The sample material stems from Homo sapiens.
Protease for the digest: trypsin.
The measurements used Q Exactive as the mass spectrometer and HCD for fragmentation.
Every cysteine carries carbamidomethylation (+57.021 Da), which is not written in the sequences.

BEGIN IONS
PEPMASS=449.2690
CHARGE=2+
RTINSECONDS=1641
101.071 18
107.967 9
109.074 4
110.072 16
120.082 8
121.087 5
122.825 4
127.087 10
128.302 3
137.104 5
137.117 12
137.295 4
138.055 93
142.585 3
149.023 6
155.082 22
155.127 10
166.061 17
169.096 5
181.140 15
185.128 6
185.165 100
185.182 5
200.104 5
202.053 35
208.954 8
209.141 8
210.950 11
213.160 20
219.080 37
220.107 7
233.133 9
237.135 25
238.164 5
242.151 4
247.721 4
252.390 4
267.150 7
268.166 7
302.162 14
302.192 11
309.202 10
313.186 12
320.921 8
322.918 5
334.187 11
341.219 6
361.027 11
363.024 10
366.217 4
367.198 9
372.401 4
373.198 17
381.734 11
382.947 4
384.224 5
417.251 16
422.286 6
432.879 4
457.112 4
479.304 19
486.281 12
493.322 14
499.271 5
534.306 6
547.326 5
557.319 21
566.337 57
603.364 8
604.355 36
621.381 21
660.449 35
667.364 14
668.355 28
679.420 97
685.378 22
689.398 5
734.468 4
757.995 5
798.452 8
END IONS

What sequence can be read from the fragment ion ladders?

The precursor sits at m/z 449.2690 with charge 2+, so the neutral mass is 896.523 Da.

With water plus a proton (19.018) as the starting point, the y ladder from the C-terminus reads:
y1 155.127: +136.109 = K(+8.01)
y2 302.162: +147.035 = M(+15.99)
y3 373.198: +71.036 = A
y4 486.281: +113.083 = L/I
y5 557.319: +71.038 = A
y6 685.378: +128.059 = Q
y7 798.452: +113.074 = L/I
Step from the last y ion to MH+: 99.08 = V

Reading from the N-terminal end, the b series starts at a proton (1.007):
b2 213.160: +212.153 = a gap consistent with L/I + V
b3 341.219: +128.059 = Q

Peptide: VIQALAM[Oxidation]K[Label:13C(6)15N(2)] | calculated mass: 896.524 Da. The mass differences alone cannot distinguish L from I.

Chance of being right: 0.99
Fragment matches:
- 185.165: a(2)
- 668.355: y(6)-NH3
- 685.378: y(6)
- 557.319: y(5)
- 621.381: y(6)-CH4SO
- 213.160: b(2)
- 101.071: immonium Q
- 373.198: y(3)
- 493.322: y(5)-CH4SO
- 302.162: y(2)
- 486.281: y(4)
- 137.117: y(1)-H2O
- 313.186: int. IQA
- 309.202: y(3)-CH4SO
- 155.127: y(1)
- 798.452: y(7)
- 422.286: y(4)-CH4SO
- 341.219: b(3)
- 384.224: int. QALA
- 238.164: y(2)-CH4SO
- 734.468: y(7)-CH4SO